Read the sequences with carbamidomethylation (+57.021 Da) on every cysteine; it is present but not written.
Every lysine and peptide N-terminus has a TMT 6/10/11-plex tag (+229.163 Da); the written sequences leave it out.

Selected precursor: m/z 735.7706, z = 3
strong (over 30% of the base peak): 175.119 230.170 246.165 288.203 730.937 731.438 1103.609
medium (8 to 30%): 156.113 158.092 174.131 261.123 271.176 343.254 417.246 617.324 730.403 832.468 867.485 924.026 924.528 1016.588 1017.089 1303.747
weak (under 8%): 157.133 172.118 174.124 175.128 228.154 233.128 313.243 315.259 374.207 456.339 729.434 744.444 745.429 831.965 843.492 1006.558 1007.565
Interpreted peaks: none made
Proposed peptides: no peptide assigned
Observed mass: 2204.290 Da

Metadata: Derived from Mus musculus. Sample conditions: strain: C57BL/6 background; material: tibialis anterior muscle; health: mixed: healthy and Duchenne muscular dystrophy models; multiplexed genotypes: wild type, mdx, mdx52 (3 mice each); fraction: IEF fraction 59. The peptides result from digestion with trypsin. Data were collected with HCD fragmentation on Q Exactive.